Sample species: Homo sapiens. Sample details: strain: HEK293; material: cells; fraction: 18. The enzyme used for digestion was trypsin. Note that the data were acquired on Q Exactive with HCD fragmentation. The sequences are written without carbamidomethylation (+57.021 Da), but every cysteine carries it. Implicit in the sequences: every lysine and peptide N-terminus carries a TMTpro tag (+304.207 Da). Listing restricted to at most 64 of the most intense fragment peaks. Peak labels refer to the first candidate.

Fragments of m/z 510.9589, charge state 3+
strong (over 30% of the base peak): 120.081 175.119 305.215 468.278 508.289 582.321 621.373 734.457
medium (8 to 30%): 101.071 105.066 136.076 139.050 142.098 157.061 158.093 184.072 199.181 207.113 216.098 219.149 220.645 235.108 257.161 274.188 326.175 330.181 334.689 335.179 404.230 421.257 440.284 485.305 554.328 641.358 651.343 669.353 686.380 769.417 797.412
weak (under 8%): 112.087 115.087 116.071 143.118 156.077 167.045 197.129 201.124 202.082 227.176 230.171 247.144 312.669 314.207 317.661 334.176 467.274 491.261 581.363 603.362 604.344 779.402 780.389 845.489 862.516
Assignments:
mz,ion
175.119,y1 +R
274.188,y2 +V
421.257,y3 +F
508.289,y4 +S
621.373,y5 +L
734.457,y6 +L
862.516,y7 +Q
468.278,b1 +Y
582.321,b2 +N
669.353,b3 +S
797.412,b4 +Q
158.093,y1-17
257.161,y2-17
404.230,y3-17
491.261,y4-17
603.362,y5-18
604.344,y5-17
845.489,y7-17
651.343,b3-18
779.402,b4-18
780.389,b4-17
440.284,a1
554.328,a2
641.358,a3
769.417,a4
184.072,int(NS-18)
199.181,int(LL-28)
201.124,int(LS)
202.082,int(NS)
207.113,int(SF-28)
216.098,int(SQ)
219.149,int(FV-28)
227.176,int(LL)
235.108,int(SF)
247.144,int(FV)
314.207,int(LLS)
334.176,int(SFV)
101.071,Q immonium
112.087,R-17 immonium
120.081,F immonium
136.076,Y immonium
305.215,whole tag
Interpretation: YNSQLLSFVR (secure)
Elemental formula: C64[13C]7H112N16[15N]2O19
Precursor error: +1.4 ppm
Matched intensity: 82%
Cleavages seen: 9 of 9
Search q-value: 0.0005